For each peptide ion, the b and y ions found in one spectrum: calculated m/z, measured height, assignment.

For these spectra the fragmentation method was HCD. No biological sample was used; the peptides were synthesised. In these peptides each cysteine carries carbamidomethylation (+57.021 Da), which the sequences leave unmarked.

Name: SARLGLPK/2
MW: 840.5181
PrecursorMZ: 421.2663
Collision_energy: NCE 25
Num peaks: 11
147.113 5 y1+
159.076 1 b2+
244.166 63 y2+
299.687 3 b6++
315.178 2 b3+
348.214 12 b7++
414.271 1 y4+
428.262 1 b4+
485.283 5 b5+
527.355 2 y5+
598.367 100 b6+

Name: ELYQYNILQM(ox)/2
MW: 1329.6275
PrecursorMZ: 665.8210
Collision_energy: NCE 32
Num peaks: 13
166.053 100 y1+
243.134 23 b2+
294.112 54 y2+
407.196 26 y3+
520.280 3 y4+
534.256 13 b4+
634.323 4 y5+
697.319 10 b5+
797.386 3 y6+
811.362 14 b6+
924.446 19 b7+
925.445 7 y7+
1037.530 3 b8+

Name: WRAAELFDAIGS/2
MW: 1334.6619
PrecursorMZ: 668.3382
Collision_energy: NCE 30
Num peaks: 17
106.050 5 y1+
163.071 12 y2+
276.155 9 y3+
343.188 3 b2+
364.198 4 b6++
414.225 1 b3+
437.732 9 b7++
485.262 4 b4+
495.246 60 b8++
530.764 18 b9++
614.305 12 b5+
615.817 1 b11++
727.389 27 b6+
874.457 12 b7+
989.484 46 b8+
1060.521 100 b9+
1173.605 11 b10+

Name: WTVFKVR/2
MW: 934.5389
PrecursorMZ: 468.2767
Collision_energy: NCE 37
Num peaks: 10
175.119 57 y1+
274.187 20 y2+
275.179 10 y4++
288.134 11 b2+
324.713 4 y5++
375.237 14 y6++
402.282 34 y3+
549.351 96 y4+
648.419 100 y5+
749.467 84 y6+

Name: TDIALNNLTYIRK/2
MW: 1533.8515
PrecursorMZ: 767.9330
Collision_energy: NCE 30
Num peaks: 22
147.113 11 y1+
217.082 35 b2+
303.214 15 y2+
330.166 54 b3+
401.203 49 b4+
416.298 10 y3+
511.293 3 y8++
514.287 13 b5+
567.835 16 y9++
579.361 20 y4+
603.354 27 y10++
628.330 2 b6+
659.896 23 y11++
680.409 38 y5+
717.409 3 y12++
793.493 24 y6+
855.457 4 b8+
907.536 34 y7+
1021.579 100 y8+
1134.663 57 y9+
1205.700 53 y10+
1318.784 8 y11+

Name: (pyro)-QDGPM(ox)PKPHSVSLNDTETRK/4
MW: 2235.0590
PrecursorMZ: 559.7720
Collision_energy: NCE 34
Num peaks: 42
147.113 14 y1+
202.634 6 y3++
227.066 10 b2+
267.156 6 y4++
303.214 7 y2+
317.680 61 y5++
375.193 13 y6++
381.140 35 b4+
404.262 77 y3+
420.861 1 b12+++
432.215 13 y7++
462.904 2 y12+++
488.757 5 y8++
494.221 20 b9++
495.255 10 y13+++
528.176 19 b5+
532.273 19 y9++
533.304 100 y4+
537.737 30 b10++
537.953 2 y14+++
570.304 11 y15+++
581.807 11 y10++
587.271 18 b11++
619.316 3 y16+++
625.323 15 y11++
630.788 51 b12++
634.352 49 y5+
687.330 8 b13++
693.852 6 y12++
742.379 17 y13++
744.351 12 b14++
749.379 29 y6+
801.865 15 b15++
850.376 4 b8+
852.388 2 b16++
863.422 14 y7+
976.506 3 y8+
987.435 3 b9+
1063.538 6 y9+
1074.467 2 b10+
1173.536 1 b11+
1249.638 2 y11+

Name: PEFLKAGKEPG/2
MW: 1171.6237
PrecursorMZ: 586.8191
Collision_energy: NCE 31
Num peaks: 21
173.092 100 y2+
227.103 35 b2+
302.135 4 y3+
343.697 2 b6++
374.171 26 b3+
430.230 1 y4+
436.255 3 b8++
473.771 9 y9++
487.255 14 b4+
500.777 15 b9++
538.293 6 y10++
549.303 8 b10++
558.288 11 y6+
615.350 5 b5+
686.387 19 b6+
743.409 3 b7+
799.467 9 y8+
871.504 8 b8+
946.536 15 y9+
1000.546 26 b9+
1075.578 5 y10+

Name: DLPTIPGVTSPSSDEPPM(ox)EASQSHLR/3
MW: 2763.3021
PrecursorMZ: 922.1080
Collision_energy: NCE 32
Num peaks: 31
175.119 13 y1+
229.118 15 b2+
288.203 7 y2+
326.171 8 b3+
425.262 6 y3+
427.219 26 b4+
512.294 14 y4+
537.753 2 y9++
540.303 6 b5+
586.280 8 y10++
634.806 59 y11++
640.353 5 y5+
727.385 18 y6+
798.422 17 y7+
800.357 2 y14++
892.399 20 y16++
927.464 10 y8+
935.915 8 y17++
986.439 9 y18++
1035.974 2 y19++
1064.484 2 y20++
1074.500 2 y9+
1113.011 100 y21++
1169.553 3 y22++
1171.552 16 y10+
1268.605 54 y11+
1397.648 8 y12+
1512.675 3 y13+
1686.739 2 y15+
1783.792 12 y16+
1971.871 2 y18+

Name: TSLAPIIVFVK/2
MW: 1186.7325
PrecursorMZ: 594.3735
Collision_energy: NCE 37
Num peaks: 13
147.113 27 y1+
189.087 92 b2+
246.181 29 y2+
302.171 62 b3+
373.208 10 b4+
393.250 75 y3+
408.273 54 y7++
492.318 58 y4+
605.402 58 y5+
718.486 23 y6+
815.539 100 y7+
886.576 31 y8+
999.660 10 y9+

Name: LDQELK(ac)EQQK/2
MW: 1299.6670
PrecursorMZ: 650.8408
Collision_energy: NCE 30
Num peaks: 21
147.113 21 y1+
229.118 31 b2+
275.171 16 y2+
351.693 4 y5++
357.177 30 b3+
403.230 21 y3+
408.235 8 y6++
486.219 31 b4+
532.273 69 y4+
536.785 16 y8++
594.299 5 y9++
599.304 11 b5+
702.378 100 y5+
769.409 6 b6+
815.462 86 y6+
898.452 4 b7+
944.505 69 y7+
1026.510 2 b8+
1072.563 22 y8+
1154.569 1 b9+
1187.590 26 y9+